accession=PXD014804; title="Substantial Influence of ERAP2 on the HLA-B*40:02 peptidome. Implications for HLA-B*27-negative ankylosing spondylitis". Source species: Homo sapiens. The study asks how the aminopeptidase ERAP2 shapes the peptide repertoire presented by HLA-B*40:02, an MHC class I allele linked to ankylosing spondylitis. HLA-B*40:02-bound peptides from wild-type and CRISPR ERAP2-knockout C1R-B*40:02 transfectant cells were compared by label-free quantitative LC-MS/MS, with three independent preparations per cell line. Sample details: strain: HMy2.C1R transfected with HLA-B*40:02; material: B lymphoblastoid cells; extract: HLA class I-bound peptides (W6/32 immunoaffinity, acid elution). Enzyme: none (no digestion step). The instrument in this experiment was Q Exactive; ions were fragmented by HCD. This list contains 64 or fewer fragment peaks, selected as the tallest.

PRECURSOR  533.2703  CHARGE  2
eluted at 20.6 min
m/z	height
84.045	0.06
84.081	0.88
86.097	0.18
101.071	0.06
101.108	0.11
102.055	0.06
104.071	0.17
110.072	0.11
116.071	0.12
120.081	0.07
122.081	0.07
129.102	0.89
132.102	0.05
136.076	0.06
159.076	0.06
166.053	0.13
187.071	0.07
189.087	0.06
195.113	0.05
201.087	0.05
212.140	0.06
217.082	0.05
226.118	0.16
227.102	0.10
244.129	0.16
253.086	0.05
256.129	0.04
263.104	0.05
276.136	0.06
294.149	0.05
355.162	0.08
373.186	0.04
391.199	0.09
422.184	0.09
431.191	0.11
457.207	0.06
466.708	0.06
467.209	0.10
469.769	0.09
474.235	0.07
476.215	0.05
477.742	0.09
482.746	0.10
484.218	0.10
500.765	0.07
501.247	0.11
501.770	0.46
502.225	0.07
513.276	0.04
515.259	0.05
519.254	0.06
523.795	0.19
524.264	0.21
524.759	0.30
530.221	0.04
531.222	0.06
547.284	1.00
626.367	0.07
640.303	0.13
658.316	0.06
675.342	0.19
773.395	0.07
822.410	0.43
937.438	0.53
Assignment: KDFQPSRST
Match confidence: 0.99
Could also be: none in contention
Molecular formula: C45H72N14O16
Share of listed intensity explained: 53%
Cleavages seen: 4 of 8
Source protein: Coatomer subunit beta' (COPB2, P35606)
Organism: Homo sapiens
Interpreted peaks: 84.045 is imm(Q-NH3) | 84.081 is imm(K-NH3) | 101.071 is imm(Q) | 101.108 is a1 | 102.055 is y1-H2O | 120.081 is imm(F) | 189.087 is y2-H2O | 226.118 is b2-H2O | 227.102 is b2-NH3 | 244.129 is b2 | 263.104 is internal DF | 276.136 is internal FQ | 373.186 is b3-H2O | 391.199 is b3 | 501.247 is b4-H2O | 502.225 is b4-NH3 | 519.254 is b4 | 524.264 is prec-H2O++ | 524.759 is prec-NH3++ | 547.284 is y5 | 658.316 is y6-NH3 | 675.342 is y6 | 822.410 is y7 | 937.438 is y8